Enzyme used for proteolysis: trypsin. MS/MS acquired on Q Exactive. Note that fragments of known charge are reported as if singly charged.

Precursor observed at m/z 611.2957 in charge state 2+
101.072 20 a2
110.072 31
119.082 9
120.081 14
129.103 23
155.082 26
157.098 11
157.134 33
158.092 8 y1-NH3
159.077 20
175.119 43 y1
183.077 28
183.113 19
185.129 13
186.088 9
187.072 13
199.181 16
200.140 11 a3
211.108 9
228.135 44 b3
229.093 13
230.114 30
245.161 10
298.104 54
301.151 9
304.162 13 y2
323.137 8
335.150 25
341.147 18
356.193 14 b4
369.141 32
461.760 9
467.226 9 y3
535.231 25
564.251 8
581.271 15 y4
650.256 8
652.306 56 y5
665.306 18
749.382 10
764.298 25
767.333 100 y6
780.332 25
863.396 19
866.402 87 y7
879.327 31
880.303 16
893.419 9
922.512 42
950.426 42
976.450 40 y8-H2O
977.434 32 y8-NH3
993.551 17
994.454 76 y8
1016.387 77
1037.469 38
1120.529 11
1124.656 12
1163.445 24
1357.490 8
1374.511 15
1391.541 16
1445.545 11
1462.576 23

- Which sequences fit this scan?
  * AGVQVDANYER: 99%

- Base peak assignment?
  m/z 767.333 corresponds to y6, i.e. the last 6 residues (DANYER), charge 1+.

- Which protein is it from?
  fumarate reductase (NADH) (Tb05.28F8.440, Q57W39), residues 738 to 748.

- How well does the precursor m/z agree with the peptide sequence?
  Since the calculated m/z is 611.2966, the error works out to -1.4 ppm.